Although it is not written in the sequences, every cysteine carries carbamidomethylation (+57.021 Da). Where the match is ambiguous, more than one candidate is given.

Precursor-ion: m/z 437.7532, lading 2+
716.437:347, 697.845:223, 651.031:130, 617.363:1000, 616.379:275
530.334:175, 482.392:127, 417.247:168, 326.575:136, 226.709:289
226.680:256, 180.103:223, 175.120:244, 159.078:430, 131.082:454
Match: SAVSILER
Certainty: high, 99%
Mods: none; Monoisotopic mass: 873.4920 Da; Observed mass: 873.492 Da; Order not fixed by the main ion series: S1-A2, L6-E7
Ion assignments:
131.082	a2
159.078	b2
175.120	y1
417.247	y3
530.334	y4
617.363	y5
716.437	y6

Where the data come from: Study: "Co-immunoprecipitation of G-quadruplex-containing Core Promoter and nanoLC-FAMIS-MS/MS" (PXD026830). The specimen is from Homo sapiens. The sample: strain: HEK293T; material: nuclear extract; extract: pull-down with biotinylated G4-containing core promoter DNA; treatment: TMPyP4; dose: 20 µM. Cleaved with trypsin. Spectra were acquired by HCD fragmentation; the instrument was Orbitrap Exploris 480.